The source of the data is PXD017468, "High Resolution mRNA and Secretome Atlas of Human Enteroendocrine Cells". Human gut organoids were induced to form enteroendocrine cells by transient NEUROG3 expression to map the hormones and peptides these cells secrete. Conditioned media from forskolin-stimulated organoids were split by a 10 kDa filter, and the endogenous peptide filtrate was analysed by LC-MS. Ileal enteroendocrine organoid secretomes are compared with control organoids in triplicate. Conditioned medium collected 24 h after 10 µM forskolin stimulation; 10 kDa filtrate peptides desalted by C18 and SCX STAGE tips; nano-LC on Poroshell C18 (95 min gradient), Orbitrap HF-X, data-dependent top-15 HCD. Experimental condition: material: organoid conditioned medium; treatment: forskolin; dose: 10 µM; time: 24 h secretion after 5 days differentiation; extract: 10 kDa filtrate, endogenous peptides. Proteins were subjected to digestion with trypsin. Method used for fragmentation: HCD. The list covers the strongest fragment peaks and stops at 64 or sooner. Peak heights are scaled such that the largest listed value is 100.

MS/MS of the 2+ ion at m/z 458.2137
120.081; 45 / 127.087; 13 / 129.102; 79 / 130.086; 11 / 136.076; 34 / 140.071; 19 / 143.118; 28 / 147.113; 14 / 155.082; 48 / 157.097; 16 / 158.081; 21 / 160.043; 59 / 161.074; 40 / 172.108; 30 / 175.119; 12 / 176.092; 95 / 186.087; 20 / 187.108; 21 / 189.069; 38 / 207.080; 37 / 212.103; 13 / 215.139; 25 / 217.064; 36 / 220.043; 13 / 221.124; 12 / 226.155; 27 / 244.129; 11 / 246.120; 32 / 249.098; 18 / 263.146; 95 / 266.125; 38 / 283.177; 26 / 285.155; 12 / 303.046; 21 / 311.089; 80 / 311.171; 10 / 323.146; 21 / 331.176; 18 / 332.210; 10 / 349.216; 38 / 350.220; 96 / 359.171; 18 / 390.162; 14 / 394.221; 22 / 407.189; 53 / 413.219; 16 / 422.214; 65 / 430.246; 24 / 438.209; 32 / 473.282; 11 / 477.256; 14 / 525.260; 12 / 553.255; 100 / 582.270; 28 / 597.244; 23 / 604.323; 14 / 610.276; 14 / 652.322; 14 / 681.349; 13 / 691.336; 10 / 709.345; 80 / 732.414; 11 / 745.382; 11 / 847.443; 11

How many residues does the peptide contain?
Number of residues: 9.

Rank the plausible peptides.
HQGVMVGMG, 0.99

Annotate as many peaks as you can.
y2	207.08
b2	266.13
b3	323.15
b4	422.21
b5	553.26
b6	652.32
b7	709.35
y2-H2O	189.07
b2-NH3	249.10
b7-H2O	691.34
a4	394.22
a5	525.26
a7	681.35

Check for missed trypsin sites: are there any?
No missed cleavages.